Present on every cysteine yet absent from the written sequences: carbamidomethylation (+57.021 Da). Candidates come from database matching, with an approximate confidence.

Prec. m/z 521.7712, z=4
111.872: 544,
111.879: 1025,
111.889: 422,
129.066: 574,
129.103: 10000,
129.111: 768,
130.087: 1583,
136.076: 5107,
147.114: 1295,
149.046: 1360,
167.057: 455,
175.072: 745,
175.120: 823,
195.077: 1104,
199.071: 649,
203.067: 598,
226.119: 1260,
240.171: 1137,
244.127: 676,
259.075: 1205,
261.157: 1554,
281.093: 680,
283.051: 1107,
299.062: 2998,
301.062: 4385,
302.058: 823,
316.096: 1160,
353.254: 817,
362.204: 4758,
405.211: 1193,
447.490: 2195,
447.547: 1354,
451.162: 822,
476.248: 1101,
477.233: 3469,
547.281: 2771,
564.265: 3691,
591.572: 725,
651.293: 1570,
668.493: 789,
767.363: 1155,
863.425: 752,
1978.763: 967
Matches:
#1 KKIQYLTRGEESSSDTNK - 0.90
Calculated monoisotopic mass: 2083.0546 Da
Intensity explained: 51%
Source protein: Butyrophilin subfamily 3 member A2 (BTN3A2, P78410)
Residues: 315-332
Taxon: Homo sapiens
Residues the ladder does not order: I3-S12
Interpreted peaks: {"b2++": 129.103, "imm(Y)": 136.076, "y3+": 362.204, "y5+": 564.265, "y4+": 477.233, "y1-NH3+": 130.087, "y6+": 651.293, "y2+": 261.157, "y1+": 147.114, "b2-NH3+": 240.171, "b3-NH3+": 353.254, "internal SS": 175.072, "y2-NH3+": 244.127, "internal SD": 203.067}

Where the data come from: Taxon: Homo sapiens. Digestion of the proteins employed trypsin. The fragmentation method was HCD.